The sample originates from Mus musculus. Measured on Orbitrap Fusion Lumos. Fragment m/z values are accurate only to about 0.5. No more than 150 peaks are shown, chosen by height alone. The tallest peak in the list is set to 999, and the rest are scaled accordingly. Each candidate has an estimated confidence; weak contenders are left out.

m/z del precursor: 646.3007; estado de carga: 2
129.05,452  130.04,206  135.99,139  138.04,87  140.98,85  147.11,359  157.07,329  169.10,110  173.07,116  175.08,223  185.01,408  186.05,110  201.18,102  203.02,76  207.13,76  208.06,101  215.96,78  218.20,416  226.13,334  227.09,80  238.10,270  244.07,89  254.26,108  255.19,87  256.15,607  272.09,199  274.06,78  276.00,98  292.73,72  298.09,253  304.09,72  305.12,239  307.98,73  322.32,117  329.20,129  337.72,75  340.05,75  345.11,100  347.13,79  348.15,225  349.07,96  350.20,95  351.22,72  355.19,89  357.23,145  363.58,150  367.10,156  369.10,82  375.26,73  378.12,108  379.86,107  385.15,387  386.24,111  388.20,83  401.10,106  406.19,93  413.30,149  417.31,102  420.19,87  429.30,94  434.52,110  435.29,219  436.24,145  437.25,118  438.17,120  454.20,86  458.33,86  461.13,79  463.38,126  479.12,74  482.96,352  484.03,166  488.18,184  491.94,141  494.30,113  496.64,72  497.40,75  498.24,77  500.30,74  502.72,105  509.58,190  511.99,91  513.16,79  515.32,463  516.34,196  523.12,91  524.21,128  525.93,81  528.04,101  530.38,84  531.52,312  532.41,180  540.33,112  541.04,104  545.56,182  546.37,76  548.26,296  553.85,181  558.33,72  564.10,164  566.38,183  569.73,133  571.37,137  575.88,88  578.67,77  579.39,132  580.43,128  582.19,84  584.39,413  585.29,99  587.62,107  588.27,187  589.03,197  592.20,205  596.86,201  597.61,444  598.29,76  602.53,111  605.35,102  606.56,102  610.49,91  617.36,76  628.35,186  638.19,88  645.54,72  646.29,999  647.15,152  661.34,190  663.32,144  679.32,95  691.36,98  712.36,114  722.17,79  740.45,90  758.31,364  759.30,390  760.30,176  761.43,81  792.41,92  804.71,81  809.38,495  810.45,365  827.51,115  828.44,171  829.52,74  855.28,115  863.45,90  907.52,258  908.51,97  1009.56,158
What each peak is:
m/z 147.11: y1
m/z 218.20: y2
m/z 347.13: y3
m/z 515.32: y5
m/z 810.45: y7
m/z 907.52: y8
m/z 185.01: b2
m/z 256.15: b3
m/z 385.15: b4
m/z 201.18: y2-NH3
m/z 329.20: y3-H2O
m/z 498.24: y5-NH3
m/z 584.39: y6-H3PO4
m/z 712.36: y7-H3PO4
m/z 809.38: y8-H3PO4
m/z 1009.56: y10-H3PO4
m/z 238.10: b3-H2O
m/z 679.32: b7-H3PO4
m/z 759.30: b7-H2O
m/z 157.07: a2
m/z 357.23: a4
m/z 454.20: a5 or y8(2+)
m/z 597.61: precursor-H3PO4(2+)
m/z 386.24: b4 iso1
m/z 516.34: y5 iso1
m/z 585.29: y6-H3PO4 iso1
m/z 908.51: y8 iso1
Best match: SPAEPKS[Phospho]PAEAK
How sure: firm
Other candidates: none
Modified residues: phosphorylation on S7; Formula: C52H87N14O22P; Monoisotopic mass: 1290.5857 Da; Mass error: +0.9 ppm; Share of listed intensity explained: 30%; From protein: Neurofilament heavy polypeptide (Nefh, P19246); Taxon: Mus musculus